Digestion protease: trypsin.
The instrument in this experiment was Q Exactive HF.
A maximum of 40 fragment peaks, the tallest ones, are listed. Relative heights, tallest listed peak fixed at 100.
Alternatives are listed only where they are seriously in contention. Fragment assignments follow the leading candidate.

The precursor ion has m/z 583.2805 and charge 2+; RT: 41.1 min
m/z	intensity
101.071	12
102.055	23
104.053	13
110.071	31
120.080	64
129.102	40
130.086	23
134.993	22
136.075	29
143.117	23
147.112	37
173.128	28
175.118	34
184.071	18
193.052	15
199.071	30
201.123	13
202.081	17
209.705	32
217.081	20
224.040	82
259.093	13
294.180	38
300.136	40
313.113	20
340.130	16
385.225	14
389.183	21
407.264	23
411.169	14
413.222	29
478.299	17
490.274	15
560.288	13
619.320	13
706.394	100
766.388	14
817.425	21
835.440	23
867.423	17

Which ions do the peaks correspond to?
147.11 -> y(1)+; 294.18 -> y(2)+; 407.26 -> y(3)+; 478.30 -> y(4)+; 706.39 -> y(6)+; 835.44 -> y(7)+; 202.08 -> b(3)+; 129.10 -> y(1)-H2O+; 130.09 -> y(1)-NH3+; 817.43 -> y(7)-H2O+; 184.07 -> b(3)-H2O+; 313.11 -> b(4)-H2O+; 300.14 -> internal PMA; 413.22 -> internal PMAL; 560.29 -> internal PMALF; 102.06 -> imm E; 104.05 -> imm M; 120.08 -> imm F

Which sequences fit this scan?
GGSEEPMALFK
Match confidence: near certain, 99%

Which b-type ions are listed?
b3.

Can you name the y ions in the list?
y1, y2, y3, y4, y6 and y7.

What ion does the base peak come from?
mz=706.394; ion=y(6)+; description=the last 6 residues (PMALFK), charge 1+

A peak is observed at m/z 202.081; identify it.
m/z 202.081, ion b(3)+, the first 3 residues (GGS), charge 1+.